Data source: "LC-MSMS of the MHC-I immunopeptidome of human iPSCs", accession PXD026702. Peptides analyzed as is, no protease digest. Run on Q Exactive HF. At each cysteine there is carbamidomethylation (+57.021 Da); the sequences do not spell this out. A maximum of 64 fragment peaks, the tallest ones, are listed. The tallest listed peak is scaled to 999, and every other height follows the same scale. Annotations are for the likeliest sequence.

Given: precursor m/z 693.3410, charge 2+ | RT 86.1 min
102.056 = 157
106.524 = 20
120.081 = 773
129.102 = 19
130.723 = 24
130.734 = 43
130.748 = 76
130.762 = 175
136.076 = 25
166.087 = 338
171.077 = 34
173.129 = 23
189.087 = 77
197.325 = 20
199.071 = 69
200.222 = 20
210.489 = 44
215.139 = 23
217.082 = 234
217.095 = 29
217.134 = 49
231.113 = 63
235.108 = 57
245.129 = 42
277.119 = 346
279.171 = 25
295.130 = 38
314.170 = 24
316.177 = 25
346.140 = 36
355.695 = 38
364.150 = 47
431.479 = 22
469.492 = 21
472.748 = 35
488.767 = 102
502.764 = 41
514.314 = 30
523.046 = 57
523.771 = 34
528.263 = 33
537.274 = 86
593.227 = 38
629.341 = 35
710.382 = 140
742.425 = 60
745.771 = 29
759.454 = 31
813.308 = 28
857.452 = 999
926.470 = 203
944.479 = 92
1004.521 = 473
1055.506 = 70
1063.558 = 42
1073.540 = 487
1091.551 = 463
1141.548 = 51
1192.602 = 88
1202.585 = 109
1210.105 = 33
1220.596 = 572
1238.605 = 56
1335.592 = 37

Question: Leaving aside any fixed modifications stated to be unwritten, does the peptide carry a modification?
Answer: No, nothing to report.

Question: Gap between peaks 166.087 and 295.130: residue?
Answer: The distance between the peaks is 129.043, which fits the residue mass of glutamate (E), 129.043.

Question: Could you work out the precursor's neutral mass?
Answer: Neutral mass: 1384.667 Da; formula: (m/z − 1.00728) × 2.

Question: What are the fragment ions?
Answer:
| m/z | ion |
|---|---|
| 166.087 | y1 +F |
| 295.130 | y2 +E |
| 1141.548 | y9 |
| 1238.605 | y10 +P |
| 245.129 | b2 +FP |
| 514.314 | b4 +IR |
| 629.341 | b5 +D |
| 742.425 | b6 +L |
| 857.452 | b7 +D |
| 1004.521 | b8 +F |
| 502.764 | b8²⁺ |
| 1091.551 | b9 +S |
| 1220.596 | b10 +E |
| 277.119 | y2-H2O |
| 364.150 | y3-H2O |
| 1073.540 | b9-H2O |
| 537.274 | b9-H2O²⁺ |
| 1202.585 | b10-H2O |
| 217.134 | a2 |
| 1063.558 | a9 |
| 1192.602 | a10 |
| 189.087 | int. SE-CO |
| 199.071 | int. SE-H2O |
| 217.082 | int. SE |
| 235.108 | int. FS |
| 710.382 | int. PIRDLD |
| 102.056 | E immonium |
| 120.081 | F immonium |

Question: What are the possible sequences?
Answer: FPIRDLDFSEF
Probability: 99%

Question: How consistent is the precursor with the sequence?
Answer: Theoretical m/z = 693.3404, thus error = +0.8 ppm.

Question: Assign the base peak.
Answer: At m/z 857.452 the ion is b7, which denotes the first 7 residues (FPIRDLD), charge 1+.

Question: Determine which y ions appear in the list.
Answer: y1, y2, y9 and y10.

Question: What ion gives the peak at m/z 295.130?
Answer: For m/z 295.130, the assignment is y2: the last 2 residues (EF), charge 1+.